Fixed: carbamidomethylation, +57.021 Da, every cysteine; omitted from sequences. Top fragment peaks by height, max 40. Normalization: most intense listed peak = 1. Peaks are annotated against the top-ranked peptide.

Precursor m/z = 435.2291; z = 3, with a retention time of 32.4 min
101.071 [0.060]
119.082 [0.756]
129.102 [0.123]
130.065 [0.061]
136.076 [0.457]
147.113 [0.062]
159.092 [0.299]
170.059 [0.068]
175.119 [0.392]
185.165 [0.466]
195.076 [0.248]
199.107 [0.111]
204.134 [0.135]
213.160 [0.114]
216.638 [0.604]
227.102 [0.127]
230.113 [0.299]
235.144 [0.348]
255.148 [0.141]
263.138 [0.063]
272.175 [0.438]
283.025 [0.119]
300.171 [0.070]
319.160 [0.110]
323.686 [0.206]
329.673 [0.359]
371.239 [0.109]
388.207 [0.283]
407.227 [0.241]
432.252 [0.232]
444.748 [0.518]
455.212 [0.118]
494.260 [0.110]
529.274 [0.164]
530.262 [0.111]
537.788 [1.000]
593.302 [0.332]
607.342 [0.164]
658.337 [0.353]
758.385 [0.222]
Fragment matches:
101.07: imm. Q
159.09: imm. W
175.12: y1
216.64: y3^2
230.11: b2
272.18: internal WI-28
300.17: internal WI
323.69: y5^2
388.21: y6^2
444.75: y7^2
529.27: b4
537.79: y8^2
593.30: y9-17^2
758.39: y6-17
Putative IDs:
1. TQWIEVDTRR: 0.99
Modified residues: none
Calculated monoisotopic mass: 1302.6680 Da
Explained intensity: 48%
Bond coverage: 6 of 9
From protein: Adipocyte enhancer-binding protein 1 (AEBP1, Q8IUX7)
Protein positions: 441-450
Protein's organism: Homo sapiens

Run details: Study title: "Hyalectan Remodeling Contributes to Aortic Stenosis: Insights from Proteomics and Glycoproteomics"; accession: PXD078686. Sample organism: Homo sapiens. Sample conditions: material: aortic valve leaflet; extract: 4 M guanidine hydrochloride extract (core matrisome), deglycosylated. For digestion, trypsin was used. Peptides were fragmented with HCD and the spectra were recorded on Q Exactive HF.